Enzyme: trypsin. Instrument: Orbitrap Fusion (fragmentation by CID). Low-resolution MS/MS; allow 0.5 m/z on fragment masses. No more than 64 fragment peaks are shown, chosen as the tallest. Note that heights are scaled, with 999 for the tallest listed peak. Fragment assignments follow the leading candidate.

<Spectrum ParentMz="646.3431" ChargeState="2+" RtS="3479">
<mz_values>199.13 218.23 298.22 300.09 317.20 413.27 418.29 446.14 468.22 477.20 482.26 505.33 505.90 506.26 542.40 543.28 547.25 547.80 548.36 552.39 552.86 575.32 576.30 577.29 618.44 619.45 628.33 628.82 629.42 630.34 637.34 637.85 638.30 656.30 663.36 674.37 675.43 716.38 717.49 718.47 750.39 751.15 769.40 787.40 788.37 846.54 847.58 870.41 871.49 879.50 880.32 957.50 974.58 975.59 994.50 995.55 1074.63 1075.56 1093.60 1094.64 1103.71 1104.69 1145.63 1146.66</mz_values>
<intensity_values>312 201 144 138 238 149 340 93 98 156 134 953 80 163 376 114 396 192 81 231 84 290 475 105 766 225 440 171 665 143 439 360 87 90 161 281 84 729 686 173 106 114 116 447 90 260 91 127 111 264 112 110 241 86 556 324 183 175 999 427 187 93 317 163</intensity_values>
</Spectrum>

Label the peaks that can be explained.
b2	199.13
y2	218.23
b3	298.22
b4	413.27
y5	542.40
y5 M+1	543.28
y10²⁺	547.25
b5	576.30
b5 M+1	577.29
y6	629.42
y6 M+1	630.34
precursor-H2O²⁺	637.34
b6	663.36
y7	716.38
b7	750.39
y8	879.50
y8 M+1	880.32
y9	994.50
y9 M+1	995.55
b10	1074.63
y10	1093.60
y10 M+1	1094.64
b11	1145.63
b11 M+1	1146.66

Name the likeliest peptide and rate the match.
VVVDYSSPNIAK, probability 0.99

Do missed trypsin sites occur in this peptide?
Missed cleavages: none.

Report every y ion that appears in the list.
y2, y5, y6, y7, y8, y9 and y10.

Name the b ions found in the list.
b2, b3, b4, b5, b6, b7, b10 and b11.

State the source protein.
arginine--tRNA ligase (AB1Y20_010205, A0AB34K6G7), residues 175 to 186.